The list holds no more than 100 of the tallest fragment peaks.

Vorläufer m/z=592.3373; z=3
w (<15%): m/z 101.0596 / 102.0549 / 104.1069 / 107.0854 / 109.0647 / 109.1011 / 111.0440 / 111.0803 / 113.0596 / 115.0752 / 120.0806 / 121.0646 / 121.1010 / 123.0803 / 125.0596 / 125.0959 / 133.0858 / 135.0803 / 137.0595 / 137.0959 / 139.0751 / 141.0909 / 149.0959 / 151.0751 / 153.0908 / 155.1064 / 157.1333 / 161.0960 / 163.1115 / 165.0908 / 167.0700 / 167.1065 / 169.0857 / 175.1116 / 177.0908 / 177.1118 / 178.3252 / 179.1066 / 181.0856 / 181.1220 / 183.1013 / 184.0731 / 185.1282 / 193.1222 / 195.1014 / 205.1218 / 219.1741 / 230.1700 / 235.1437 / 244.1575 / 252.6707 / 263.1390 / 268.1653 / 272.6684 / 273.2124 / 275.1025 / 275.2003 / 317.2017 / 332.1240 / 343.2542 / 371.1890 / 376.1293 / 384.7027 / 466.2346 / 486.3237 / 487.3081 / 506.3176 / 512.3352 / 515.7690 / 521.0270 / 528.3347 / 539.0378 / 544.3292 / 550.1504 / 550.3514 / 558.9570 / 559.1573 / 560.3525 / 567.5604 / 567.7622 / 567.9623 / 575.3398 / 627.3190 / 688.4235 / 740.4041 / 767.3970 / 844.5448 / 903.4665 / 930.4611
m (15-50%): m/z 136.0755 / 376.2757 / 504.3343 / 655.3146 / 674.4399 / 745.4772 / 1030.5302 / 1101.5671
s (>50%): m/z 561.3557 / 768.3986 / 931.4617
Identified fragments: y1 +K(tmt) (376.2757), y2 +Q (504.3343), y2^2 (252.6707), y3 +G (561.3557), y4 +I (674.4399), y5 +A (745.4772), y6 +V (844.5448), b1 +(tmt)-L (343.2542), b2 +Y (506.3176), b3 +C(mmts) (655.3146), b4 +I (768.3986), b5 +Y (931.4617), b6 +V (1030.5302), b7 +A (1101.5671), y2-18 (486.3237), y2-17 (487.3081), y2-17^2 (244.1575), y3-17 (544.3292), y3-17^2 (272.6684), a3 (627.3190), a4 (740.4041), a5 (903.4665), int AI-28 (157.1333), int AI (185.1282), int YV-28 (235.1437), int YV (263.1390), imm Y (136.0755), intact tag (230.1700)
Match: (tmt)-LYC(mmts)IYVAIGQK(tmt), 99%
Modifications: a TMT 6/10/11-plex tag on the N-terminus, methylthio (MMTS) blocking on C3 and a TMT 6/10/11-plex tag on K11; Monoisotopic mass: 1773.9927 Da; Precursor error: -1.5 ppm; Source protein: ATP synthase F(1) complex subunit alpha, mitochondrial (Atp5f1a, Q03265); Protein positions: 242-252; Observed mass: 1773.990 Da

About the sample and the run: The specimen is from Mus musculus. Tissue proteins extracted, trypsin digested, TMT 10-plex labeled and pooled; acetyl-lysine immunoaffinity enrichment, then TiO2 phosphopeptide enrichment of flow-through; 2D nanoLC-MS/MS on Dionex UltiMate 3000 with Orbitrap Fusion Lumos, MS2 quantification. Sample details: strain: C57BL/6J; material: quadriceps muscle; extract: TiO2 phosphopeptide enrichment (acetyl-lysine flow-through); sex: male; mixed groups: young, aged, aged + Corylin, pooled reference. The protease here was trypsin. Measured on Orbitrap Fusion Lumos.